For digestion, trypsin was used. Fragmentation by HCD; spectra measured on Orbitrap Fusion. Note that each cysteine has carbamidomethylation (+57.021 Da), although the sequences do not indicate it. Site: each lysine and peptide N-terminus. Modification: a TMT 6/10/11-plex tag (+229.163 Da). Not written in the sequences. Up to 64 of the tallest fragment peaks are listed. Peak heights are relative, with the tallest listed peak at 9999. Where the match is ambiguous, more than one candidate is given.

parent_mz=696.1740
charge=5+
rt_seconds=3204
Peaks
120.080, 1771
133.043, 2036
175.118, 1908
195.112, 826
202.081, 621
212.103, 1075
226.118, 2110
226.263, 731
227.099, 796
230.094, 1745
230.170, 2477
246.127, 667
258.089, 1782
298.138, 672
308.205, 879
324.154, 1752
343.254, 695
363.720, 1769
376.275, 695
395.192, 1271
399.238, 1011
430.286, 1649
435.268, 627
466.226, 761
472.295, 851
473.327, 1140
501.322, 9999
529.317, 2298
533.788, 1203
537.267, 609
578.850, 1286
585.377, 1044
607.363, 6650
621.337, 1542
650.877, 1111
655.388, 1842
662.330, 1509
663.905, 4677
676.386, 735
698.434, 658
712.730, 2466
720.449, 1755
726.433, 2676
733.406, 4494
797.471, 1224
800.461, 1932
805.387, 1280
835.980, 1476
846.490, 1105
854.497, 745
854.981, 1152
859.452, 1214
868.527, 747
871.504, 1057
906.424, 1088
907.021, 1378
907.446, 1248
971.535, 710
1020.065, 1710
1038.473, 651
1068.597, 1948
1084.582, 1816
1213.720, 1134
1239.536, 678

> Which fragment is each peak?
b3 501.322, y10++ 607.363, y11++ 663.905, b5 726.433, intact tag 230.170, y19+++ 712.730, internal-PQ 226.118, imm(C(cam)) 133.043, y19++ 1068.597, y13++ 800.461, y1 175.118, y6 655.388, b9 1084.582, internal-PC 258.089, y12++ 720.449, internal-PPE 324.154, internal-PC-CO 230.094, y18++ 1020.065, b2 430.286, y14++ 835.980, y16++ 907.021, y9++ 578.850, internal-PPEA 395.192, b6 797.471, a3 473.327, y10 1213.720, y15++ 871.504, internal-PP 195.112, internal-PPEAA 466.226, b7 854.497, y17++ 971.535, internal-PEA 298.138, a5 698.434, internal-GGS 202.081, internal-PPEAAA 537.267

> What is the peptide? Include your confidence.
SLAPQAGTEPCPPEAAACLLGGSKPVNLGR
Certainty: 99%
Lower-ranked matches: none found

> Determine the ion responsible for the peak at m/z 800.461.
m/z 800.461 is assigned as y13++, that is, the last 13 residues (CLLGGSKPVNLGR), charge 2+.

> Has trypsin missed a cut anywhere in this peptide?
No site was missed.